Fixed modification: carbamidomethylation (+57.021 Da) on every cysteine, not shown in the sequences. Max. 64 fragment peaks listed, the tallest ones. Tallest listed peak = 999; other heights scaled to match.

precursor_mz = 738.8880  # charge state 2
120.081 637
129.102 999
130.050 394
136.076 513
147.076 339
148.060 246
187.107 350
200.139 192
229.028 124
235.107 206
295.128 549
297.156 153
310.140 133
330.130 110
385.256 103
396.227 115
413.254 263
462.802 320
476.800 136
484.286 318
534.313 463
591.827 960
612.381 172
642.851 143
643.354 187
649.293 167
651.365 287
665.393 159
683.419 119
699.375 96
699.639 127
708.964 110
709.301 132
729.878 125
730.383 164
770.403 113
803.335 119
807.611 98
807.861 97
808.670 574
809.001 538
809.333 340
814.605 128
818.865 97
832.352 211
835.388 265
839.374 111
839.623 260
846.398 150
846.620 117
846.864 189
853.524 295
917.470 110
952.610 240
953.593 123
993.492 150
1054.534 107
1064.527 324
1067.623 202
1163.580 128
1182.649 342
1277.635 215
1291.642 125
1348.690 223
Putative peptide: KANVAKAGLVDDFE
Probability correct: 99%
Close rivals: none
Mods: none
Monoisotopic mass: 1475.7620 Da
Mass error: -0.4 ppm
Intensity explained: 44%
Backbone bonds with an ion: 11 of 13
Protein match: ATP synthase peripheral stalk subunit d, mitochondrial (ATP5PD, O75947)
Taxon: Homo sapiens
Explained peaks: 120.08 F immonium, 130.05 y1-H2O, 148.06 y1, 200.14 b2, 295.13 y2, 297.16 b3-NH3, 330.13 int. VDD, 385.26 a4, 396.23 b4-NH3, 413.25 b4, 476.80 b10^2, 484.29 b5, 534.31 b11^2, 591.83 b12^2, 612.38 b6, 683.42 b7, 729.88 parent-H2O^2, 730.38 parent-H2O^2+i, 853.52 b9, 993.49 y9, 1064.53 y10, 1067.62 b11, 1163.58 y11, 1182.65 b12, 1277.64 y12

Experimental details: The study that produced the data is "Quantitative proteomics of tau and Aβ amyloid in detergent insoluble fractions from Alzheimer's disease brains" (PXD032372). Sample organism: Homo sapiens. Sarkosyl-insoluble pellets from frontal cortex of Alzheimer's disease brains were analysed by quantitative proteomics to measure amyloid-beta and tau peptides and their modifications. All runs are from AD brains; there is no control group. Recorded for this sample: material: frontal cortex; clinical group: Alzheimer's disease. The proteins were cleaved with Lys-N. Fragment spectra were generated by HCD and measured on Orbitrap Eclipse.